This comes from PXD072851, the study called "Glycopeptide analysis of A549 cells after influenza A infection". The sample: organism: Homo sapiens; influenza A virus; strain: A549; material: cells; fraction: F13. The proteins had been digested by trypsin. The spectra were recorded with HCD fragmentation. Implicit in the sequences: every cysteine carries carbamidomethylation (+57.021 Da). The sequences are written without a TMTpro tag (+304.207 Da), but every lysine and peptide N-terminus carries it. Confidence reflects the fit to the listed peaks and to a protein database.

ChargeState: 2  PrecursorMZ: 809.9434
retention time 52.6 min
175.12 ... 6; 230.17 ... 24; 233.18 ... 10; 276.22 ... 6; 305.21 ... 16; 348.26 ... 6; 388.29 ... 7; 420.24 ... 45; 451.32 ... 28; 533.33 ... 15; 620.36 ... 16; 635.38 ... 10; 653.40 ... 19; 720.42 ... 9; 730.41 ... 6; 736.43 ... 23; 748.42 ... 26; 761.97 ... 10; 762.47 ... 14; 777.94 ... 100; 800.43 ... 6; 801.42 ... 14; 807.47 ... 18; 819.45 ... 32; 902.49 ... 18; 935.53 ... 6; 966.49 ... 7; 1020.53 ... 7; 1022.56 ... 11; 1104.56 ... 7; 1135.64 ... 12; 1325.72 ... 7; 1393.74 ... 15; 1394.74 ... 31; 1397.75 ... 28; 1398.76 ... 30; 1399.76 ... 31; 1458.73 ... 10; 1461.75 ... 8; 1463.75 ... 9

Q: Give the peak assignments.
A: [(451.32, "y1 +K"), (653.40, "y2 +W(+15.99)"), (800.43, "y3 +M(+15.99)"), (420.24, "b1 +D"), (533.33, "b2 +L"), (620.36, "b3 +S"), (748.42, "b4 +Q"), (819.45, "b5 +A"), (966.49, "b6 +M(+15.99)"), (635.38, "y2-H2O"), (736.43, "y3-CH4SO"), (807.47, "y4-CH4SO"), (935.53, "y5-CH4SO"), (1022.56, "y6-CH4SO"), (1135.64, "y7-CH4SO"), (730.41, "b4-H2O"), (902.49, "b6-CH4SO"), (1104.56, "b7-CH4SO"), (720.42, "a4"), (777.94, "precursor-CH4SO++"), (305.21, "tag ion")]

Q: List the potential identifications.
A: DLSQAM(+15.99)W(+15.99)K (prob. 0.90)

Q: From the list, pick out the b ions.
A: b1, b2, b3, b4, b5 and b6.

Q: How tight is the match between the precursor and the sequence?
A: The computed m/z is 809.9414; the error is therefore +2.5 ppm.

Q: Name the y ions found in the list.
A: y1, y2 and y3.